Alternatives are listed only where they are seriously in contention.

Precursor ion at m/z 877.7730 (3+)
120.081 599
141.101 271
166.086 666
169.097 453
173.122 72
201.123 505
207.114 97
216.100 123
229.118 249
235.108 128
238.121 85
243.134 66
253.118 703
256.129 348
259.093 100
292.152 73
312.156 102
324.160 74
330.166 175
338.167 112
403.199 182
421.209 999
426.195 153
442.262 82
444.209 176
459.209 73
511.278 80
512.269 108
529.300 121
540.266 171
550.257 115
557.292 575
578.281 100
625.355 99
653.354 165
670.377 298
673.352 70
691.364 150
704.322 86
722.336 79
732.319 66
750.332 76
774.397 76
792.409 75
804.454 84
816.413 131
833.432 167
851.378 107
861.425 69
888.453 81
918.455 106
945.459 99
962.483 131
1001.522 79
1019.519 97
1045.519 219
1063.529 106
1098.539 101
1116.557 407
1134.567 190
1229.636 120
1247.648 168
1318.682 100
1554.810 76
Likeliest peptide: DLTNLLYETALLTSGFSLEEPASF
Match probability: 0.99
Mods: none | Elemental formula: C120H183N25O41 | Intensity explained: 78% | Cleavages seen: 13 of 23 | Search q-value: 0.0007 | Measured neutral mass: 2630.297 Da | Peptide ends: one end was not made by the enzyme | Residues whose order the peaks leave open: D1-L2, L12-E20, P21-A22
Assigned peaks:
- 120.08: immonium F
- 141.10: int PA-CO
- 166.09: y1
- 169.10: int PA
- 201.12: a2
- 216.10: int TN
- 229.12: b2
- 235.11: y2-H2O
- 238.12: int PAS-H2O
- 243.13: int LE
- 253.12: y2
- 256.13: int PAS
- 259.09: int EE
- 312.16: b3-H2O
- 330.17: b3
- 403.20: y4-H2O
- 421.21: y4
- 426.20: b4-H2O
- 444.21: b4
- 459.21: int SLEE
- 529.30: a5
- 540.27: b5-NH3
- 557.29: b5
- 653.35: b6-NH3
- 670.38: b6
- 816.41: b7-NH3
- 833.43: b7
- 945.46: b8-NH3
- 962.48: b8
- 1045.52: b9-H2O
- 1063.53: b9
- 1116.56: b10-H2O
- 1134.57: b10
- 1229.64: b11-H2O
- 1247.65: b11

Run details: Cleavage enzyme: trypsin.